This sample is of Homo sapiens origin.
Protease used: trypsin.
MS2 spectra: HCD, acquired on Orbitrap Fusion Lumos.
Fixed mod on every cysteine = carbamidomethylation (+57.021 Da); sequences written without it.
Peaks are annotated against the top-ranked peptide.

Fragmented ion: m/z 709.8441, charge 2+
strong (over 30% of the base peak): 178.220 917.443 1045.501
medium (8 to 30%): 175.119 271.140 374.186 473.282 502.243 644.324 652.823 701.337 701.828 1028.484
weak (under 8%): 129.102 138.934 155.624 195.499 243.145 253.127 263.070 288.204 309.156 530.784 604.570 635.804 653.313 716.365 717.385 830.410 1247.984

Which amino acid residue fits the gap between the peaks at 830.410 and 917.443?
The separation is 87.033, consistent with serine (S) at residue mass 87.032.

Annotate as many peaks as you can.
175.119 y1; 288.204 y2; 473.282 y4; 716.365 y6; 830.410 y7; 917.443 y8; 1045.501 y9; 644.324 y10^2+; 374.186 b2; 502.243 b3; 1028.484 y9-NH3; 635.804 y10-NH3^2+; 701.337 p-NH3^2+

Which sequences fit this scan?
1. MK(gg)QSNNEANLR (high)

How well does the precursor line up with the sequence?
The calculated m/z comes out at 709.8439, for an error of +0.3 ppm.

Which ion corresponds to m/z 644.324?
For m/z 644.324, the assignment is y10^2+: the last 10 residues (KQSNNEANLR), charge 2+.

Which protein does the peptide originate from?
Programmed cell death 6-interacting protein (PDCD6IP, Q8WUM4), residues 639 to 649.